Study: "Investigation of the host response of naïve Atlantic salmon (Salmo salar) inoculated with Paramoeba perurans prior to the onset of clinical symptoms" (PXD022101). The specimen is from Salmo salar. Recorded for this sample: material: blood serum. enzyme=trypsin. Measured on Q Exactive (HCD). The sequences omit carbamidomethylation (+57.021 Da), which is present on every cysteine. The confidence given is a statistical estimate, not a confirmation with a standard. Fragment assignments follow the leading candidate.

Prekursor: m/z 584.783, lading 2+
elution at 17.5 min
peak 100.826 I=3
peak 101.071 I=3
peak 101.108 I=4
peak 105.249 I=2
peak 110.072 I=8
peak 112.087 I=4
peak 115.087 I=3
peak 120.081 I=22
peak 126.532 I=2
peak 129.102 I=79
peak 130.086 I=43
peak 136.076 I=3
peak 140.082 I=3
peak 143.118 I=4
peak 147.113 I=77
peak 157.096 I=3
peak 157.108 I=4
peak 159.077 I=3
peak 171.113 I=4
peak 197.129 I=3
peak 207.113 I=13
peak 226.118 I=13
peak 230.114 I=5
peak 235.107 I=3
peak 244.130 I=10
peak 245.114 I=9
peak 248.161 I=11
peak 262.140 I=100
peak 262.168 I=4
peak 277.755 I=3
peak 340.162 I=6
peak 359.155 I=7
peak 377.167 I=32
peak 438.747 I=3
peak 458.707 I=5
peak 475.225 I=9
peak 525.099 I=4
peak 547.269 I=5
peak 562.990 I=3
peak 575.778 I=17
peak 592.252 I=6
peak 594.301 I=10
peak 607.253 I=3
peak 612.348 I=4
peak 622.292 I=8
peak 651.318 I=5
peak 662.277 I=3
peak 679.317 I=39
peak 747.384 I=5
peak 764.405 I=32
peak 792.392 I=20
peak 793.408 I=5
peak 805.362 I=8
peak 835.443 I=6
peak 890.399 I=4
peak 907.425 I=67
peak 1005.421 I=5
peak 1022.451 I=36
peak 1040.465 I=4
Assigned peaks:
y1 +K 147.113
y2 +D 262.140
y3 +D 377.167
y5 +GI 547.269
b5 475.225
b6 +F 622.292
b7 +G 679.317
b7++ 340.162
b8 +I 792.392
b9 +D 907.425
b10 +D 1022.451
y1-H2O 129.102
y1-NH3 130.086
y2-H2O 244.130
y2-NH3 245.114
y3-H2O 359.155
b9-NH3 890.399
b10-NH3 1005.421
a6 594.301
a7 651.318
a8 764.405
p-H2O++ 575.778
internal GI-CO 143.118
internal GI 171.113
internal SF-CO 207.113
internal SF 235.107
immonium K 101.108
immonium R-NH3 112.087
immonium F 120.081
ID: RSGSSFGIDDK
Probability correct: 0.99
Next best: -
PTMs: none | Formula: C48H77N15O19 | Monoisotopic mass: 1167.5520 Da | Cleavages seen: 6 of 10 | Neutral mass: 1167.551 Da